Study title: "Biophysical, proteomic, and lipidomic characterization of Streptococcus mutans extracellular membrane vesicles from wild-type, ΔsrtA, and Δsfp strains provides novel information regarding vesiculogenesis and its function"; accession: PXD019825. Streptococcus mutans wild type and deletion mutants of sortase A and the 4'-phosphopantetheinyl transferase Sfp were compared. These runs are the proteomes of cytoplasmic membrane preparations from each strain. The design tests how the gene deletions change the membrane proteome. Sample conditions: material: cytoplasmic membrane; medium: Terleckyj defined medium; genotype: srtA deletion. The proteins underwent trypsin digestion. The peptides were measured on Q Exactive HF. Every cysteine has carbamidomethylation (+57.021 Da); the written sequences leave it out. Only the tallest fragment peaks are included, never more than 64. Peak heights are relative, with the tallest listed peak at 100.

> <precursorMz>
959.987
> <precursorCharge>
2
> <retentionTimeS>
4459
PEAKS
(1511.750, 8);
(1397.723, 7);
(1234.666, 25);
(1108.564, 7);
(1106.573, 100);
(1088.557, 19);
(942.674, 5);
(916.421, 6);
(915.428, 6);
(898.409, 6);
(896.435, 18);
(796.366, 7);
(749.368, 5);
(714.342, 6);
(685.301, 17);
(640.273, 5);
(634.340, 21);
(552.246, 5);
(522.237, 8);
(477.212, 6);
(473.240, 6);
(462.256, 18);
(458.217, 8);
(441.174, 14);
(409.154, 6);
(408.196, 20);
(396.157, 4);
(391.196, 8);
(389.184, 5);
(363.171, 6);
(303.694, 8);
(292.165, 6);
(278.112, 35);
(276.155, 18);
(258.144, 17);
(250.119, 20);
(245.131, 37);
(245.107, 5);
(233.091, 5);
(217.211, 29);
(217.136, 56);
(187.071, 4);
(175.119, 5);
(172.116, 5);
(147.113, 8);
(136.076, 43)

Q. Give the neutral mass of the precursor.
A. 1917.959 Da, from (m/z − 1.00728) × 2.

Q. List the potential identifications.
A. MLYNYKPIFDATSVEK (99%)

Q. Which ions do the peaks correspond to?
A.
136.076  Y immonium
147.113  y1
187.071  internal DA
217.136  a2
245.131  b2
250.119  internal YN-CO
258.144  y2-H2O
276.155  y2
278.112  internal YN
292.165  internal YK
391.196  internal LYN
408.196  b3
441.174  internal YNY
462.256  y4
473.240  internal PIFD
522.237  b4
634.340  y6
685.301  b5
749.368  y7
796.366  b6-NH3
896.435  y8
1088.557  y10-H2O
1106.573  y10
1234.666  y11
1397.723  y12